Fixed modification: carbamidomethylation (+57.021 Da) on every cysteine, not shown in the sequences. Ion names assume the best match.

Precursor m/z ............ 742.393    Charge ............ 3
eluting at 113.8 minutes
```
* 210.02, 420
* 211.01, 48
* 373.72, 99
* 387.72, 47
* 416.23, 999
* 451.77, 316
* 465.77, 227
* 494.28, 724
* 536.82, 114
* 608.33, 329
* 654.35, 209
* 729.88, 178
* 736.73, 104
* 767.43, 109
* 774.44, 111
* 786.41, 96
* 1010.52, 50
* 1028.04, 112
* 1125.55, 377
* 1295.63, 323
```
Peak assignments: 654.35 (y6), 767.43 (y7), 1010.52 (y9), 1125.55 (y10), 1295.63 (y12), 1028.04 (y20++), 774.44 (b8), 387.72 (b8++), 416.23 (b9++), 465.77 (b10++), 494.28 (b11++), 608.33 (b13++), 729.88 (b15++), 786.41 (b16++), 736.73 (precursor-NH3+++)
Candidates, best first:
#1 VAGGRPVHGVGIDENITTASFK (confidence 0.90)
Elemental formula: C97H157N29O31; Theoretical neutral mass: 2224.1600 Da; Bond coverage: 9 of 21; Observed mass: 2224.157 Da; Order taken from the database: V1-A2, G3-H8, E14-N15, T17-K22

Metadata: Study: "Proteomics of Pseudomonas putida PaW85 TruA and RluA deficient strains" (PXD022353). Taxon: Pseudomonas putida KT2440. Conditions of this sample: strain: PaW85 (KT2440 isogenic); material: whole cells; genotype: truA deletion; medium: M9 glucose + casamino acids; time: mid-log phase. The proteins had been digested by trypsin. Recorded on LTQ Orbitrap XL.